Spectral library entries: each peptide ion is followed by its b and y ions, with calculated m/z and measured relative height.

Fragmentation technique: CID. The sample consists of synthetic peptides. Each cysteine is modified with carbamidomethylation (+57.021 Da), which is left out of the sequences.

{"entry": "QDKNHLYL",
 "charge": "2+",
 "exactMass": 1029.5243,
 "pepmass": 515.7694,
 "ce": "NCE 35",
 "MZ": [295.165,368.690,408.249,450.222,451.740,736.374],
 "rel_int": [67,67,33,100,17,42],
 "assignment": ["y2","b6++","y3","b7++","y7++","b6"]}

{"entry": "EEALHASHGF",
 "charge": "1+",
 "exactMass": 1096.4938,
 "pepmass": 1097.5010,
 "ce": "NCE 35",
 "MZ": [360.167,443.214,447.199,518.236,580.273,651.310,655.295,738.342,768.379,839.416,875.401,932.422,968.458],
 "rel_int": [4,1,10,21,29,89,59,66,30,100,85,70,20],
 "assignment": ["y3","b4","y4","y5","b5","b6","y6","b7","y7","y8","b8","b9","y9"]}

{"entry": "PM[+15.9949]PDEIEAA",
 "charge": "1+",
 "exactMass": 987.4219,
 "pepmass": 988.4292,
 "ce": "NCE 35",
 "MZ": [342.148,457.175,532.261,586.218,647.288,699.302,744.341,828.344,891.376,899.382],
 "rel_int": [9,17,2,35,1,62,100,76,3,99],
 "assignment": ["b3","b4","y5","b5","y6","b6","y7","b7","y8","b8"]}

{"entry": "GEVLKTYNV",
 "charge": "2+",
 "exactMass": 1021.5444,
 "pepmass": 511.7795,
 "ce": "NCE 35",
 "MZ": [187.071,232.129,286.140,312.671,369.213,395.193,396.219,399.224,418.747,453.240,483.269,496.240,527.319,624.335,737.419,791.430,836.488,905.473],
 "rel_int": [27,16,57,2,5,27,11,66,77,98,45,20,7,84,100,30,66,48],
 "assignment": ["b2","y2","b3","y5++","y6++","y3","b7++","b4","y7++","b8++","y8++","y4","b5","y5","y6","b7","y7","b8"]}

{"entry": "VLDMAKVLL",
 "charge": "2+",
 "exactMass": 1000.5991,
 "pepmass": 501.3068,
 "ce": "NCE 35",
 "MZ": [213.160,245.186,328.187,344.254,379.217,395.231,435.760,451.773,459.227,472.349,530.264,543.386,658.359,674.427,757.428,789.454,870.512,902.538],
 "rel_int": [30,12,13,2,21,2,22,4,6,12,11,20,7,14,54,100,49,3],
 "assignment": ["b2","y2","b3","y3","b7++","y7++","b8++","y8++","b4","y4","b5","y5","b6","y6","b7","y7","b8","y8"]}

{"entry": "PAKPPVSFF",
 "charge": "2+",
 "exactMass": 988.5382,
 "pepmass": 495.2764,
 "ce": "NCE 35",
 "MZ": [166.086,169.097,295.687,297.192,313.155,339.203,400.187,412.737,446.750,590.366,596.308,677.398,693.361,821.456,824.466,892.493],
 "rel_int": [18,9,2,21,34,3,10,100,5,31,4,29,70,33,22,17],
 "assignment": ["y1","b2","b6++","b3","y2","b7++","y3","b8++","y8++","b6","y5","b7","y6","y7","b8","y8"]}

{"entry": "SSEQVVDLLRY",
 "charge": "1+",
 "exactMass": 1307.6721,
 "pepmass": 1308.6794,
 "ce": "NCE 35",
 "MZ": [432.173,451.266,531.241,564.350,630.309,679.377,745.336,778.446,858.420,877.514,971.504,1005.573,1127.605,1134.615,1221.647],
 "rel_int": [1,3,4,100,2,7,3,3,6,4,4,35,39,5,2],
 "assignment": ["b4","y3","b5","y4","b6","y5","b7","y6","b8","y7","b9","y8","b10","y9","y10"]}

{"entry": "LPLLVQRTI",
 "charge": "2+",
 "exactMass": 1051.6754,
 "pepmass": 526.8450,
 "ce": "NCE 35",
 "MZ": [211.144,233.150,324.228,389.251,410.774,421.777,437.312,461.298,470.303,517.309,536.381,616.378,664.439,729.462,820.540,842.546,921.588,939.599],
 "rel_int": [15,3,26,11,6,4,14,14,100,36,5,55,5,32,5,22,1,4],
 "assignment": ["b2","y2","b3","y3","b7++","y7++","b4","b8++","y8++","y4","b5","y5","b6","y6","b7","y7","b8","y8"]}

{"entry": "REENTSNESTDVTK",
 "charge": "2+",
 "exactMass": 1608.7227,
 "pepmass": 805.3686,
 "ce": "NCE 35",
 "MZ": [248.160,286.151,347.229,415.194,416.183,462.256,480.704,524.221,529.237,563.304,630.284,632.258,650.336,681.792,717.316,732.316,779.378,831.359,893.421,960.402,980.453,1047.434,1081.501,1148.481,1195.544,1263.508,1324.586,1362.577,1453.629,1463.625],
 "rel_int": [12,5,20,9,1,7,7,3,9,5,11,9,23,3,14,14,9,17,4,48,5,14,5,13,9,100,3,57,3,20],
 "assignment": ["y2","b2","y3","b3","b7++","y4","b8++","b9++","b4","y5","b5","b11++","y6","b12++","b6","b13++","y7","b7","y8","b8","y9","b9","y10","b10","y11","b11","y12","b12","y13","b13"]}

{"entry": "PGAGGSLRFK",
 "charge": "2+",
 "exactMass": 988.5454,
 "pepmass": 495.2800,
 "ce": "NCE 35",
 "MZ": [147.113,155.081,226.119,283.140,294.181,340.162,348.693,354.214,382.724,418.243,422.227,427.194,446.754,450.282,540.278,563.366,650.398,696.379,707.420,764.441,835.478,843.447,892.500],
 "rel_int": [3,28,34,16,13,9,10,4,12,73,21,7,100,18,3,18,22,20,44,85,48,17,50],
 "assignment": ["y1","b2","b3","b4","y2","b5","b8++","y6++","y7++","y8++","b9++","b6","y9++","y3","b7","y4","y5","b8","y6","y7","y8","b9","y9"]}

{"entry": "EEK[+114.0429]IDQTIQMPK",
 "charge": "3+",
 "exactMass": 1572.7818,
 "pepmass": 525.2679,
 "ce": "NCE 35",
 "MZ": [188.107,244.166,252.136,259.092,308.678,359.202,365.174,375.206,423.231,429.204,479.727,480.745,501.230,503.265,536.269,537.287,600.299,614.314,616.349,658.356,665.819,714.345,717.396,722.877,729.341,845.455,857.400,958.448,960.482],
 "rel_int": [5,35,2,3,13,14,3,31,21,10,16,24,18,95,3,4,12,17,100,20,10,9,60,9,13,5,2,2,1],
 "assignment": ["y3++","y2","y4++","b2","y5++","y6++","b5++","y3","y7++","b6++","b7++","y8++","b3","y4","b8++","y9++","b9++","b4","y5","y10++","b10++","b11++","y6","y11++","b5","y7","b6","b7","y8"]}